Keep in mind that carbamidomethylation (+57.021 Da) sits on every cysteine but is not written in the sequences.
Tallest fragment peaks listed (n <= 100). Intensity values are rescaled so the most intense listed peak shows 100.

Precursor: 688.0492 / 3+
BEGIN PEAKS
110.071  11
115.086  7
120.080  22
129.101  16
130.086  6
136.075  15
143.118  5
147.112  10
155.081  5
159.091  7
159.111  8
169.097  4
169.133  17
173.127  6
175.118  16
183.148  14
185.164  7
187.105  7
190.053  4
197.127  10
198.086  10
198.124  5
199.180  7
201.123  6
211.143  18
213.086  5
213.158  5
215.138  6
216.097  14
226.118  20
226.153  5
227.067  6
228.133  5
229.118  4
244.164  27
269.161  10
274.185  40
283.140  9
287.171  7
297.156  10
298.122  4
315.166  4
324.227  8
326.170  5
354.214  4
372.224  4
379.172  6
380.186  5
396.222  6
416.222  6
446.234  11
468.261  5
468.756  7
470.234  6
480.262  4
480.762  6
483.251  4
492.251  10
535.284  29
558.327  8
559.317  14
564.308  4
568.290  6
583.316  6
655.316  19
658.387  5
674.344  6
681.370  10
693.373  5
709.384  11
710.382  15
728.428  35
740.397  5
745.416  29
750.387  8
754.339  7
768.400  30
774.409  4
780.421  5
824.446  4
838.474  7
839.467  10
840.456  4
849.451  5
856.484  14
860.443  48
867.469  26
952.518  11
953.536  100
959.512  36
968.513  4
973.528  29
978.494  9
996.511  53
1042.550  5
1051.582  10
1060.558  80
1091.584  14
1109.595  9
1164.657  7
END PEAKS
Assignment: SPGHLYLVEIPQGLSVQPK
Match probability: 99%
Mods: none
Elemental formula: C95H152N24O27
Monoisotopic mass: 2061.1259 Da
Error: -0.1 ppm
Protein: E3 ubiquitin-protein ligase RNF213 (Rnf213, E9Q555)
Position in protein: 2052-2070
Labelled peaks:
- imm H, 110.07
- y1-H2O, 129.10
- y1-NH3, 130.09
- imm Y, 136.08
- y1, 147.11
- y2-H2O, 226.15
- y2, 244.16
- int PQG, 283.14
- int SVQ-H2O, 297.16
- int SVQ, 315.17
- y3-H2O, 354.21
- y3, 372.22
- b4, 379.17
- int IPQG, 396.22
- y9-NH3^2, 468.76
- int PQGLS, 483.25
- b5, 492.25
- y5, 558.33
- b6, 655.32
- int PGHLYL, 681.37
- y7, 728.43
- b7-H2O, 750.39
- b7, 768.40
- y8-H2O, 838.47
- b8-H2O, 849.45
- y8, 856.48
- b8, 867.47
- y9, 953.54
- a9, 968.51
- b9-H2O, 978.49
- b9, 996.51
- b10-H2O, 1091.58
- b10, 1109.60

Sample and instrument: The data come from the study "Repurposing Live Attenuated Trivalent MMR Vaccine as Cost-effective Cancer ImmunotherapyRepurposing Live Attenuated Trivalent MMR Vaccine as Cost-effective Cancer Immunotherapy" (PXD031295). The sample was sourced from Mus musculus. Conditions of this sample: strain: Hepa 1-6 syngeneic tumor; material: tumor tissue, formalin-fixed paraffin-embedded. Enzyme: trypsin. Data were collected on Orbitrap Exploris 480.